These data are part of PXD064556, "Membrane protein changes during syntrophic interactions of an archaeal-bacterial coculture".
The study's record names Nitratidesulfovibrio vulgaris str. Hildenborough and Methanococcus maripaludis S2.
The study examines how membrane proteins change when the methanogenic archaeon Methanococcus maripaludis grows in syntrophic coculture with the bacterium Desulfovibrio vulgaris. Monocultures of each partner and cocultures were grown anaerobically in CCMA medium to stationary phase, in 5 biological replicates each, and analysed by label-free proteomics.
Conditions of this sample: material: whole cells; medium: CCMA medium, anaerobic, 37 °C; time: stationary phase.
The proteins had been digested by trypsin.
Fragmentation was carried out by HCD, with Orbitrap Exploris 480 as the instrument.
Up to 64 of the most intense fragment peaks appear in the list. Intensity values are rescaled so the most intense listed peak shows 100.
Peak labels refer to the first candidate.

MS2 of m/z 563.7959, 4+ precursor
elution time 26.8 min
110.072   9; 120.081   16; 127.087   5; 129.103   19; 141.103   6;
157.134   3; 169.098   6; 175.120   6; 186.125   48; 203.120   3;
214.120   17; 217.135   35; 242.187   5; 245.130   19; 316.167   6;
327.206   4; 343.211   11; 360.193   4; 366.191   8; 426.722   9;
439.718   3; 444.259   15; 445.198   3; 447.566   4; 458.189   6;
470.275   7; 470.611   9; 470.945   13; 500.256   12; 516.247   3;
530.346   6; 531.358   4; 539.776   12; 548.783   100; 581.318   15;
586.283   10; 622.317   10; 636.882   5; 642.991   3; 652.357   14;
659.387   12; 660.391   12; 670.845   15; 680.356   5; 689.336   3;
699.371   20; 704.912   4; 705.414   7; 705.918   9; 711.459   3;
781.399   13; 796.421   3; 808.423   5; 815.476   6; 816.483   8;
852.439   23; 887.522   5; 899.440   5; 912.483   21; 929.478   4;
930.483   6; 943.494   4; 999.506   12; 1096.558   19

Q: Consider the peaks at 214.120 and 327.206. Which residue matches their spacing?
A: Delta = 113.086; match: leucine or isoleucine (L/I) (residue mass 113.084).

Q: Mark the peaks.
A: [(175.120, "y1"), (343.211, "y3"), (444.259, "y4"), (581.318, "y5"), (652.357, "y6"), (781.399, "y7"), (852.439, "y8"), (426.722, "y8++"), (999.506, "y9"), (500.256, "y9++"), (1096.558, "y10"), (548.783, "y10++"), (366.191, "y10+++"), (622.317, "y11++"), (670.845, "y12++"), (447.566, "y12+++"), (899.440, "y17++"), (680.356, "y19+++"), (214.120, "b2"), (327.206, "b3"), (912.483, "b9"), (539.776, "y10-H2O++"), (186.125, "a2"), (141.103, "internal-PA-CO"), (169.098, "internal-PA"), (217.135, "internal-PF-CO"), (242.187, "internal-LK"), (245.130, "internal-PF"), (316.167, "internal-PFA"), (516.247, "internal-PFAEA"), (689.336, "internal-PFPFAE"), (110.072, "imm H"), (120.081, "imm F")]

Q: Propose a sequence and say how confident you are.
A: NVLKGPSTDPFPFAEAHTPAR
Assignment confidence: 0.99
Another precursor seems to contribute: FMHGLTLAGVELNRK [z=3] - y4 530.346, b5 586.283, y5 659.387, y7 815.476